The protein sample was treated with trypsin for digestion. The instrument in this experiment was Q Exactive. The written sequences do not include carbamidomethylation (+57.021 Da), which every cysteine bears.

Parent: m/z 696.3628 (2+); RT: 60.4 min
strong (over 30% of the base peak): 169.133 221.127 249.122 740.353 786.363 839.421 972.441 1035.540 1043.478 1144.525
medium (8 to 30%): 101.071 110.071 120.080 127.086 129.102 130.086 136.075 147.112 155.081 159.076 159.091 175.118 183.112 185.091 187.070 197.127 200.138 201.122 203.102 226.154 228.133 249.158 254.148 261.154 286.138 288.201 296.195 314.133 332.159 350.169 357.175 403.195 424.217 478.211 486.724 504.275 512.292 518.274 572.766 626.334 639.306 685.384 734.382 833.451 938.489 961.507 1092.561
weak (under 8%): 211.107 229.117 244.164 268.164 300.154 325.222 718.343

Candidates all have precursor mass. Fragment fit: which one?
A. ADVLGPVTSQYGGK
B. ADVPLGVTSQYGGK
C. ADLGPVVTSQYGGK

Chosen: C (ADLGPVVTSQYGGK). The number of matched b and y ions is 8 for A, 8 for B and 13 for C.

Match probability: 99%
Identified fragments:
101.071  immonium Q
129.102  y(1)-H2O
130.086  y(1)-NH3
136.075  immonium Y
147.112  y(1)
159.076  a(2)
187.070  b(2)
254.148  int. GPV
261.154  y(3)
268.164  int. LGP
286.138  int. DLG
296.195  int. PVV
300.154  b(3)
357.175  b(4)
424.217  y(4)
518.274  y(10)^2
639.306  y(6)
740.353  y(7)
839.421  y(8)
938.489  y(9)
1035.540  y(10)
1092.561  y(11)
Further peaks fit a co-eluting peptide: TFTAWCNSHLR (2+, m/z 696.83): y(1) 175.118, b(2) 249.122, y(2) 288.201, b(3) 350.169, y(4) 512.292, y(5) 626.334, y(6) 786.363, y(7) 972.441, y(8) 1043.478, y(9) 1144.525